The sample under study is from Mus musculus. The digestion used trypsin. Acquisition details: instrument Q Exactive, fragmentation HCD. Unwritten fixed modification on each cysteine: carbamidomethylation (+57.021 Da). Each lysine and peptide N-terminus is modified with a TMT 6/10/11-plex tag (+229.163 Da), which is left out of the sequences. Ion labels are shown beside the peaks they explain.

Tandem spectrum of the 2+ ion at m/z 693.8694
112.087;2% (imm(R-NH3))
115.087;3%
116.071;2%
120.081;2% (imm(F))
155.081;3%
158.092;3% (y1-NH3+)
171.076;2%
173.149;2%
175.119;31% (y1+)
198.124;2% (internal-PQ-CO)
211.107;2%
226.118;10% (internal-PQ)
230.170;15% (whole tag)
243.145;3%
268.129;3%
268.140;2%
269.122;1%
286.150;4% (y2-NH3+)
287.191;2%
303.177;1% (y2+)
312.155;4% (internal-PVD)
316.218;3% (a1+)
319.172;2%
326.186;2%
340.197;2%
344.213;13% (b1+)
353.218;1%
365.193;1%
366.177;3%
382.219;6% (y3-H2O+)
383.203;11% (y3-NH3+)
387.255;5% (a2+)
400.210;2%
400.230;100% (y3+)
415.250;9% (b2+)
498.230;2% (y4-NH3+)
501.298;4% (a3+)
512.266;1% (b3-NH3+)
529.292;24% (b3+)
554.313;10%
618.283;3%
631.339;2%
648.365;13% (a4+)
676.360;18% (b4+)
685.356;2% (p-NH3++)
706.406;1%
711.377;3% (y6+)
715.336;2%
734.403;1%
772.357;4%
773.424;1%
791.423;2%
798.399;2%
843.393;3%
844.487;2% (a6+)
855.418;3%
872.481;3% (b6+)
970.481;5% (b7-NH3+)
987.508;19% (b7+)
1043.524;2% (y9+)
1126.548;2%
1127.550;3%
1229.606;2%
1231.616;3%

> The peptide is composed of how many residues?
It has 10 residues.

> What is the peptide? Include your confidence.
NANFPVDPQR
Confidence in the match: 99%

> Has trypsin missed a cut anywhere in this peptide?
The peptide contains none.

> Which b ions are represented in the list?
b1, b2, b3, b4, b6 and b7.

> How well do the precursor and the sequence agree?
Calculated m/z 693.8700 implies an error of -0.9 ppm.

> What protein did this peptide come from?
S-formylglutathione hydrolase (Esd, Q9R0P3), residues 133 to 142.